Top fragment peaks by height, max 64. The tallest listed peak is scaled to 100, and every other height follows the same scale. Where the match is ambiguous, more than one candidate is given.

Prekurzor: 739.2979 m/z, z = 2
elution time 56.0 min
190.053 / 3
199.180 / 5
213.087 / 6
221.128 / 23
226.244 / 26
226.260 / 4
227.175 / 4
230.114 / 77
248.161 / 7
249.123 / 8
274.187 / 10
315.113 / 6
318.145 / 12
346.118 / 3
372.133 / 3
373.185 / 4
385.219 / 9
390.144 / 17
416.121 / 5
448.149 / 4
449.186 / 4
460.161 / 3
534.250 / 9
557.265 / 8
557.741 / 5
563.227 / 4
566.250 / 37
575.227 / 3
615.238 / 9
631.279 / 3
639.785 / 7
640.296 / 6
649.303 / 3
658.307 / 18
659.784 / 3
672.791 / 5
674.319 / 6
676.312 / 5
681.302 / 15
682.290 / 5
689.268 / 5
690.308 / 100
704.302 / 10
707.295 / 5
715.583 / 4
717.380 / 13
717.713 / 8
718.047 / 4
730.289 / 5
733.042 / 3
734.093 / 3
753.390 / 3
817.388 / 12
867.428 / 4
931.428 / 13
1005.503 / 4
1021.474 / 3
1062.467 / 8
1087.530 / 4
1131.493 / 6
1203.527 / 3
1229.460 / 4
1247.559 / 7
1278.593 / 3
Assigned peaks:
690.308 → precursor-H3PO4++
566.250 → y10-H3PO4++
221.128 → a2
931.428 → y8
318.145 → b3-H3PO4
817.388 → y7
704.302 → y6
615.238 → y10++
385.219 → y3
249.123 → b2
557.265 → y5
1062.467 → y9
639.785 → y11-H3PO4++
248.161 → y2
1131.493 → y10-H3PO4
707.295 → precursor-CH4SO++
676.312 → b6-H3PO4
730.289 → precursor-H2O++
416.121 → b3
563.227 → b5-H3PO4
449.186 → b4-H3PO4
1229.460 → y10
867.428 → y8-CH4SO
753.390 → y7-CH4SO
Putative IDs:
1) TFS(ph)MNLM(ox)GDHTK (prob. 99%)
PTMs: phosphorylation on S3 and oxidation on M7
Monoisotopic mass: 1476.5779 Da
Precursor mass error: +2.3 ppm
Explained intensity: 49%
Bonds covered: 8 of 11
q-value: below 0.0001
Neutral mass: 1476.581 Da
Residues whose order the peaks leave open: T1-F2, G8-D9, T11-K12

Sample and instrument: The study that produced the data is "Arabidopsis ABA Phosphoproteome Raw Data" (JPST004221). In terms of species, the sample is from Arabidopsis thaliana. Conditions of this sample: strain: Col-0; genotype: wild type; material: root; treatment: abscisic acid (ABA); dose: 50 µM; time: 0 min; extract: phosphopeptide enrichment (HAMMOC). Proteins were subjected to digestion with trypsin. Instrument: Q Exactive; fragmentation: HCD.